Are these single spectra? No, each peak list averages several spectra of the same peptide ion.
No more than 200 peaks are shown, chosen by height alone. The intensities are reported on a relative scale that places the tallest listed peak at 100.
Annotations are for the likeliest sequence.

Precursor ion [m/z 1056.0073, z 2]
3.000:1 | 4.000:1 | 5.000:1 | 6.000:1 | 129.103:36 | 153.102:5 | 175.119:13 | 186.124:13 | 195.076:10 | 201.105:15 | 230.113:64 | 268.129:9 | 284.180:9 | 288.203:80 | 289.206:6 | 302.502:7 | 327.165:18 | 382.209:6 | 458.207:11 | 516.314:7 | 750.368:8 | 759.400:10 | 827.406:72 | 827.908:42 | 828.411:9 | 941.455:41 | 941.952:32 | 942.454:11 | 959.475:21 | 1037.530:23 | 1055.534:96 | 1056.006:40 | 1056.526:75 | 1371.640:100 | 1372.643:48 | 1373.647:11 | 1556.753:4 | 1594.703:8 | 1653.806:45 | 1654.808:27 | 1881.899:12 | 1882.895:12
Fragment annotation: 175.119 (y(1)), 288.203 (y(2)), 516.314 (y(4)), 759.400 (y(6)), 959.475 (y(8)), 1371.640 (y(12)), 750.368 (y(13)++), 1556.753 (y(14)), 1653.806 (y(15)), 827.406 (y(15)++), 1881.899 (y(17)), 941.455 (y(17)++), 230.113 (b(2)), 327.165 (b(3)), 458.207 (b(4)), 1056.006 (p++), 186.124 (internal-GK), 289.206 (y(2) 13C), 827.908 (y(15)++ 13C), 828.411 (y(15)++ 13C2), 941.952 (y(17)++ 13C), 942.454 (y(17)++ 13C2), 1372.643 (y(12) 13C), 1373.647 (y(12) 13C2), 1654.808 (y(15) 13C), 1882.895 (y(17) 13C)
Proposed sequence: TQPMPGKPAEDAENELDIR (99%)
Theoretical neutral mass: 2110.0001 Da
Matched intensity: 72%
Source protein: ECA polysaccharide chain length modulation protein (wzzE, P0AG00)
Species: Escherichia coli

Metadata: Species sampled: Escherichia coli. Fragmentation type: HCD.